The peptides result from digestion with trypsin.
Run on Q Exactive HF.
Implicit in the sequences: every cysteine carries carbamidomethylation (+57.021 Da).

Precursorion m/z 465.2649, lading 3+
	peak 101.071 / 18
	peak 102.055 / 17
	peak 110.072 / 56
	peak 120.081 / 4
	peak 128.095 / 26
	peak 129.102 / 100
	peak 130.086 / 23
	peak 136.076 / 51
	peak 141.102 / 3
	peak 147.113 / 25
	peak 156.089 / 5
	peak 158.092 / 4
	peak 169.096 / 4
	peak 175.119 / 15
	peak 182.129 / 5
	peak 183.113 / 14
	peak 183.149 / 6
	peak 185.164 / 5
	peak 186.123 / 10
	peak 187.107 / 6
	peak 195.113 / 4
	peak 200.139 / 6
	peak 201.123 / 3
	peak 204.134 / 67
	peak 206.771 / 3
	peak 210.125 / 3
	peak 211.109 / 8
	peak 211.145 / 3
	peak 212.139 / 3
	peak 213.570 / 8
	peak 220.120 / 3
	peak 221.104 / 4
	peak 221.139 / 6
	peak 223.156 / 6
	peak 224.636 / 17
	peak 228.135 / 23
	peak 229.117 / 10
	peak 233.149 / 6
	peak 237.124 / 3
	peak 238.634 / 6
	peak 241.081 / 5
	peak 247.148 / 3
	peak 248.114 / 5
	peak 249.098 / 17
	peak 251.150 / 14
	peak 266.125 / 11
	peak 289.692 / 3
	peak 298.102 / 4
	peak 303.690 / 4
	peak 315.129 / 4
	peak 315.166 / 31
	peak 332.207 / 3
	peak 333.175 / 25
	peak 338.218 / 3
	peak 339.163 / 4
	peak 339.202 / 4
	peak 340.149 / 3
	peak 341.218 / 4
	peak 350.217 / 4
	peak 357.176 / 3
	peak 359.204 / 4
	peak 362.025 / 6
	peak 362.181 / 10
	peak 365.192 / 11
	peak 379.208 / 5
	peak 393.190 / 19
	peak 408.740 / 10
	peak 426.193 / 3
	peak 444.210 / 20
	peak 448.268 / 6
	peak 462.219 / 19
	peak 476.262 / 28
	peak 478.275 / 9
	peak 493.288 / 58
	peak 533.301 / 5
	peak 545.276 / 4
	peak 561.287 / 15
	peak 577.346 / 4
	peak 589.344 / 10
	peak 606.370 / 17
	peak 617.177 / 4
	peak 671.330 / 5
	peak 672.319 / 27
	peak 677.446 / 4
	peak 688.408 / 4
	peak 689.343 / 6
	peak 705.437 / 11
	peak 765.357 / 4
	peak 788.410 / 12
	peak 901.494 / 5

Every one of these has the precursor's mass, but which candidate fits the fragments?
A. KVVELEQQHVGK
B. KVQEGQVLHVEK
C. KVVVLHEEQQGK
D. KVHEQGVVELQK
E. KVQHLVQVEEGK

E, i.e. KVQHLVQVEEGK. The b and y ions that match come to 2 for A, 1 for B, 2 for C, 1 for D and 13 for E.

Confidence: almost certain
Peak identities: 129.102 y1-H2O; 204.134 y2; 493.288 b4; 110.072 imm(H); 315.166 y3-H2O; 476.262 b4-NH3; 672.319 y6-NH3; 147.113 y1; 333.175 y3; 228.135 internal VQ; 130.086 y1-NH3; 444.210 y4-H2O; 462.219 y4; 101.071 imm(Q); 102.055 imm(E); 606.370 b5; 561.287 y5; 251.150 internal HL; 788.410 y7; 266.125 internal QH; 365.192 internal VQH; 705.437 b6; 229.117 internal VE; 408.740 b7-NH3²⁺; 186.123 y2-H2O; 589.344 b5-NH3; 478.275 internal VQHL; 211.109 internal VE-H2O; 187.107 y2-NH3; 689.343 y6; 223.156 internal HL-CO; 238.634 b4-NH3²⁺; 200.139 internal VQ-CO; 671.330 y6-H2O; 901.494 y8; 379.208 internal QHL; 688.408 b6-NH3; 339.163 internal QVE-H2O; 350.217 internal HLV; 339.202 b3-NH3; 677.446 a6; 303.690 b5²⁺; 341.218 internal LVQ; 338.218 b3-H2O; 357.176 internal QVE; 201.123 internal VE-CO; 247.148 b4²⁺; 211.145 b2-NH3